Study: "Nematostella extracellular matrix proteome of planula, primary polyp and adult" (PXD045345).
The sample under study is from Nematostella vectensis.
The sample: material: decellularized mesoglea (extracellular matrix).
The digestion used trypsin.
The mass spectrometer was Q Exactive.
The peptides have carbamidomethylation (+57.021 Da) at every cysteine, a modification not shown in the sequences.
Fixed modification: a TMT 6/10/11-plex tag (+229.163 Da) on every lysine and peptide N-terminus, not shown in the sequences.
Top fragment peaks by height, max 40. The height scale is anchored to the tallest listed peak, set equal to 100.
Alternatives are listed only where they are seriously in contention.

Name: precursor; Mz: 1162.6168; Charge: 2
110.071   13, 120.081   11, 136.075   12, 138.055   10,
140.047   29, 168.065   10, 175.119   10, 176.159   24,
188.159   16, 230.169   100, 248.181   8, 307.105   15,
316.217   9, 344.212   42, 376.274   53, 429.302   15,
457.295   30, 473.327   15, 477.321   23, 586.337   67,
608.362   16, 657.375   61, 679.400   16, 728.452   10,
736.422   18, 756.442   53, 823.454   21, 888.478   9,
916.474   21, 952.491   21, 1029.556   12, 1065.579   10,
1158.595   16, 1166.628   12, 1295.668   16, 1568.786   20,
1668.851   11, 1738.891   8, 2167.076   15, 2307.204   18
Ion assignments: y1 +K 376.274; y2 +T 477.321; y3 +M 608.362; y4 +A 679.400; y5 +G 736.422; y6 +S 823.454; y7 +E 952.491; y8 +I 1065.579; y9 +T 1166.628; y10 +E 1295.668; y12 +CI 1568.786; y14 +AV 1738.891; b1 +N 344.212; b2 +L 457.295; b3 +E 586.337; b4 +A 657.375; b5 +V 756.442; b6 +C 916.474; b7 +I 1029.556; b8 +E 1158.595; a1 316.217; a2 429.302; a5 728.452; a6 888.478; tag ion 230.169
Putative IDs:
#1 NLEAVCIETIESGAMTK, 0.99
Chemical formula: C93[13C]8H172N22[15N]2O33S2; Monoisotopic mass: 2323.2169 Da; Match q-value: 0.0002; Precursor neutral mass: 2323.219 Da; Order not fixed by the main ion series: none